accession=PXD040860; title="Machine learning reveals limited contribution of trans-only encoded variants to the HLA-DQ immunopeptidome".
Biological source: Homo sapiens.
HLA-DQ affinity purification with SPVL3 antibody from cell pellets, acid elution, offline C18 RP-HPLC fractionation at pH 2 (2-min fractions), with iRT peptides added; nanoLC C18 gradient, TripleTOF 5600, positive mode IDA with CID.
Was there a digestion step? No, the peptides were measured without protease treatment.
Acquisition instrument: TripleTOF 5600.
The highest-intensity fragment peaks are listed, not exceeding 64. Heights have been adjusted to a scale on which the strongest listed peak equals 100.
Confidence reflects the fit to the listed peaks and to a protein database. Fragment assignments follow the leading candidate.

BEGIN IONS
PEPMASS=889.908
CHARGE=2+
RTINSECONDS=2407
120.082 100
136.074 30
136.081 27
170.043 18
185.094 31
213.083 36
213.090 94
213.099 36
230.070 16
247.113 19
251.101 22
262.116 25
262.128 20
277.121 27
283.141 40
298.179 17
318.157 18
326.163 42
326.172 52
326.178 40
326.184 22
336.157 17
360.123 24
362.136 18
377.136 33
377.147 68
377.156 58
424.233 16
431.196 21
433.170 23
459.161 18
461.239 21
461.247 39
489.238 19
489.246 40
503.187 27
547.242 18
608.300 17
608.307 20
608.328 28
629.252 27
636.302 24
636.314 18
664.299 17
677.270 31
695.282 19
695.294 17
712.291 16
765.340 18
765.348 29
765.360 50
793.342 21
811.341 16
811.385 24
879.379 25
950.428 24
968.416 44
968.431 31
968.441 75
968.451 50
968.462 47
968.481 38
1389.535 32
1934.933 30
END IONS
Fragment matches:
* 120.082 = imm F
* 377.147 = b_3
* 968.431 = y_8
* 136.074 = imm Y
* 262.116 = b_2
* 360.123 = b_3-NH3
* 950.428 = y_8-H2O
* 793.342 = b_7-H2O
* 695.282 = b_6-NH3
* 811.341 = b_7
* 712.291 = b_6
First choice: FNDYTAVPDLYFENA 0.90
Modified residues: none
Explained intensity: 19%
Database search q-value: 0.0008
Protein match: Endothelin-converting enzyme 1 (ECE1, P42892)
Neutral mass: 1777.801 Da
Order not shown by the fragments: F1-N2, Y4-A6, P8-A15